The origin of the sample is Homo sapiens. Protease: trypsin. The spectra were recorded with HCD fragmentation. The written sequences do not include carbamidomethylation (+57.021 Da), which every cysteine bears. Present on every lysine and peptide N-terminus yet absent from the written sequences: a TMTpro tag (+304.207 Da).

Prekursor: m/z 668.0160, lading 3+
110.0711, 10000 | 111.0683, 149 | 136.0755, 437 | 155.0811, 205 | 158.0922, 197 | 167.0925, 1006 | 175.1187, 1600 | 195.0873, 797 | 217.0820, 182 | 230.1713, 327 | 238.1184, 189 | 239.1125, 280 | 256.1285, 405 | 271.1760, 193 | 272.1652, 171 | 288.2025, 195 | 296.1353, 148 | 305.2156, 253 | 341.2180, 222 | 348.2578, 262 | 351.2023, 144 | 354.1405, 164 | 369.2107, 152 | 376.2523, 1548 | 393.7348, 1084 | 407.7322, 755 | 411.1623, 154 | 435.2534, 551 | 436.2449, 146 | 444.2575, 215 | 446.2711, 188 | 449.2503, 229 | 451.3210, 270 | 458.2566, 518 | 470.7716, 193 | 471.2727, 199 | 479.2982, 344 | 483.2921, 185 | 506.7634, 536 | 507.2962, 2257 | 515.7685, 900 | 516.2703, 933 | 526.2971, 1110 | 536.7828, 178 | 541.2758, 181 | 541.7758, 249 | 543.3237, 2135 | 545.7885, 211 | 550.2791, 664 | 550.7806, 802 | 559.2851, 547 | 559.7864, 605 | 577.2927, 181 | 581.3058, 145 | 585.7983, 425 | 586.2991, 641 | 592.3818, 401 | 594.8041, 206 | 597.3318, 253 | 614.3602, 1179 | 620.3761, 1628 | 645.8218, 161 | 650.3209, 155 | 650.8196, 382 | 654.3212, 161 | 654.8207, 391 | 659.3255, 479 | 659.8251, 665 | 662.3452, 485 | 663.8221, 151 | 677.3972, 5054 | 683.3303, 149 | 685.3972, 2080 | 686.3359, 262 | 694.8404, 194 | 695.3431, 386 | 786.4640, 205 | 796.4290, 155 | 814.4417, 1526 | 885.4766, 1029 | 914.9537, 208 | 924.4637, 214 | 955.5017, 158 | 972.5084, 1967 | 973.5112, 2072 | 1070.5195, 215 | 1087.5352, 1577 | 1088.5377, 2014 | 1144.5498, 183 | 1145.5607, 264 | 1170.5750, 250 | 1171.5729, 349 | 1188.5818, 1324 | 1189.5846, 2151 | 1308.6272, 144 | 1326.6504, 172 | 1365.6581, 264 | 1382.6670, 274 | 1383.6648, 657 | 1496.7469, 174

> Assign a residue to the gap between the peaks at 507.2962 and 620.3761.
Measured gap 113.0799 versus residue mass 113.0841: a match to leucine or isoleucine (L/I).

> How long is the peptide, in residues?
The peptide has 17 residues.

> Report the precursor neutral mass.
By the relation M = (m/z − 1.00728) × 3, M is 2001.026 Da.

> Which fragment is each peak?
175.1187 → y(1)
288.2025 → y(2)
446.2711 → y(4)
543.3237 → y(5)
272.1652 → y(5)²⁺
614.3602 → y(6)
685.3972 → y(7)
885.4766 → y(9)
972.5084 → y(10)
1087.5352 → y(11)
1382.6670 → y(14)
376.2523 → b(1)
507.2962 → b(2)
620.3761 → b(3)
677.3972 → b(4)
407.7322 → b(5)²⁺
458.2566 → b(6)²⁺
515.7685 → b(7)²⁺
559.2851 → b(8)²⁺
594.8041 → b(9)²⁺
659.3255 → b(10)²⁺
694.8404 → b(11)²⁺
158.0922 → y(1)-NH3
271.1760 → y(2)-NH3
526.2971 → y(5)-NH3
597.3318 → y(6)-NH3
796.4290 → y(8)-H2O
1070.5195 → y(11)-NH3
1308.6272 → y(13)-NH3
654.3212 → y(13)-H2O²⁺
449.2503 → b(6)-H2O²⁺
506.7634 → b(7)-H2O²⁺
550.2791 → b(8)-H2O²⁺
585.7983 → b(9)-H2O²⁺
650.3209 → b(10)-H2O²⁺
348.2578 → a(1)
479.2982 → a(2)
592.3818 → a(3)
662.3452 → parent-NH3³⁺
155.0811 → internal PG
167.0925 → internal GH-CO
195.0873 → internal GH
217.0820 → internal TD
238.1184 → internal PGT-H2O
239.1125 → internal HT
256.1285 → internal PGT
296.1353 → internal GHT
354.1405 → internal HTD
369.2107 → internal PGTI
411.1623 → internal GHTD
110.0711 → imm(H)
305.2156 → intact tag
516.2703 → b(7)²⁺ iso1
550.7806 → b(8)-H2O²⁺ iso1
559.7864 → b(8)²⁺ iso1
659.8251 → b(10)²⁺ iso1
973.5112 → y(10) iso1
1088.5377 → y(11) iso1

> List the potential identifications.
AMIGHTDSAEAAPGTIR, 0.99

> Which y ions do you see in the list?
y1, y2, y4, y5, y6, y7, y9, y10, y11 and y14.

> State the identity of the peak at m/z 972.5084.
The peak at m/z 972.5084 comes from y(10), that is, the last 10 residues (SAEAAPGTIR), charge 1+.

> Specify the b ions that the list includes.
b1, b2, b3, b4, b5, b6, b7, b8, b9, b10 and b11.

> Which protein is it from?
Nucleoside diphosphate kinase, mitochondrial (NME4, O00746), residues 122 to 138.